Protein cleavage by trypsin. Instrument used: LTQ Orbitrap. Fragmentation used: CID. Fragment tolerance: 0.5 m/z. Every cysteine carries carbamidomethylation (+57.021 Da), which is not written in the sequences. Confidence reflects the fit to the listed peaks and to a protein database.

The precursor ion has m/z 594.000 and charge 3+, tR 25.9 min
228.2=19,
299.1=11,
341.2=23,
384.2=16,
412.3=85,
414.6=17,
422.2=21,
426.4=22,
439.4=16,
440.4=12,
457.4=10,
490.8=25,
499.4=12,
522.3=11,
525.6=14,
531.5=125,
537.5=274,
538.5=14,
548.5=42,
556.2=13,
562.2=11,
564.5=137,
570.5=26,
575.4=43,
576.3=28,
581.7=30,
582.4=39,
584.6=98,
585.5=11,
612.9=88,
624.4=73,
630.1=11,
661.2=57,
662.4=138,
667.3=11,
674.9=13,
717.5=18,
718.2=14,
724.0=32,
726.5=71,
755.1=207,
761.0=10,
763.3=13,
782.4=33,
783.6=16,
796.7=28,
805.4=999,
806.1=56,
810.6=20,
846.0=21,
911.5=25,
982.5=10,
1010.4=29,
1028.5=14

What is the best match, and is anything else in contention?
AVTGQVEDEVKPIPLGK
Confidence in the match: high, 99%

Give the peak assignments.
y8++ at 426.4 | y9++ at 490.8 | y15-H2O+++ at 531.5 | y15+++ at 537.5 | y10++ at 548.5 | y16-H2O+++ at 564.5 | y11++ at 612.9 | y6 at 624.4 | y12++ at 662.4 | y13++ at 726.5 | y14++ at 755.1 | b8-H2O at 782.4 | b8-H2O 13C at 783.6 | y15++ at 805.4 | y16-H2O++ at 846.0 | b9-H2O at 911.5 | b10-H2O at 1010.4

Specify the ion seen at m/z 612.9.
m/z 612.9 is due to y11++, that is, the last 11 residues (EDEVKPIPLGK), charge 2+.